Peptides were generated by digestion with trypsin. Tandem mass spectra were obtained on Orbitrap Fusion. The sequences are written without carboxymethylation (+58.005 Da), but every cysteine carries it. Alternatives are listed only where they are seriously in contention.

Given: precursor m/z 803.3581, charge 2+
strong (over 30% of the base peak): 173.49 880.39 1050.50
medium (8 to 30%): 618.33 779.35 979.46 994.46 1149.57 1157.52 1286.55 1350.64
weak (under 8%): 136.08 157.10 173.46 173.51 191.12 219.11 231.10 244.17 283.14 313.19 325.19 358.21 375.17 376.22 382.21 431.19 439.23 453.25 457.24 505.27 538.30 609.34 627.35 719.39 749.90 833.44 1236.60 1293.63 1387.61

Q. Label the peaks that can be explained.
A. 1157.52 (y10), 994.46 (y9), 1286.55 (y11), 191.12 (a2), 833.44 (y8), 1387.61 (y12), 719.39 (y7), 219.11 (b2), 505.27 (y5), 358.21 (y4-H2O), 431.19 (b4-H2O), 376.22 (y4), 136.08 (imm. Y)

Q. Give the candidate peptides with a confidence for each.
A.
  FATEYCNTIEGTAK	99%
Probably co-isolated: GVVGGSVAVTCPYNPK, 2+, precursor 803.40. Ions: 157.10 (b2), 244.17 (y2), 313.19 (b4), 457.24 (b6), 627.35 (b8), 779.35 (y6), 880.39 (y7), 979.46 (y8), 1050.50 (y9), 1149.57 (y10), 1236.60 (y11), 1293.63 (y12), 1350.64 (y13)